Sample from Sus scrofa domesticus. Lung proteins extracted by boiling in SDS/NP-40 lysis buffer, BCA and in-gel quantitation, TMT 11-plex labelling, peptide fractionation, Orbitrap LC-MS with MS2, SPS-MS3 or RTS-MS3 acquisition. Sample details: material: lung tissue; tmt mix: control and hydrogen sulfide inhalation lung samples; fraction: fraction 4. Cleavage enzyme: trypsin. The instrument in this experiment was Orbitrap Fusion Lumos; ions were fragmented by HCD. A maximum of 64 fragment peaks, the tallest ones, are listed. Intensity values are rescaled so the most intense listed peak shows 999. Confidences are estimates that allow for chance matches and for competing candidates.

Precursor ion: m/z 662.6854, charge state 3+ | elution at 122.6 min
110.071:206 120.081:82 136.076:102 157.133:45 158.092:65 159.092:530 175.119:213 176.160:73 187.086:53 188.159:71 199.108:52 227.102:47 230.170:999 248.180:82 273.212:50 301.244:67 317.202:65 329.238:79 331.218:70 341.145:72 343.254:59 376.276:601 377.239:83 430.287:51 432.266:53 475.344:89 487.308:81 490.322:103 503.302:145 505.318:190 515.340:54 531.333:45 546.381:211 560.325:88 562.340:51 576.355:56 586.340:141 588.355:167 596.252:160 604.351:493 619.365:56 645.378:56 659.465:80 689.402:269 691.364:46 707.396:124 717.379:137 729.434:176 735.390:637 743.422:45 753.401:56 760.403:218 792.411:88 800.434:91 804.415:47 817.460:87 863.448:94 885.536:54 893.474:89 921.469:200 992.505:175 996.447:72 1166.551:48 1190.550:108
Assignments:
  376.276 y1
  505.318 y2
  753.401 y4
  331.218 b1
  432.266 b2
  503.302 b3
  604.351 b4
  735.390 b5
  921.469 b6
  992.505 b7
  487.308 y2-H2O
  588.355 y3-CH4SO
  689.402 y4-CH4SO
  817.460 y5-CH4SO
  863.448 y5-H2O
  586.340 b4-H2O
  717.379 b5-H2O
  576.355 a4
  707.396 a5
  893.474 a6
  159.092 Imm-W
  230.170 intact tag
Putative peptide: [+229.1629]-TTATMWALQTM[+15.9949]EK[+229.1629]
Estimated confidence: firm, 99%
Alternative assignments: none
Formula: C81[13C]8H146N18[15N]2O26S2
Monoisotopic mass: 1985.0368 Da
Backbone bonds with an ion: 10 of 12
Order not fixed by the main ion series: L8-Q9, T10-M11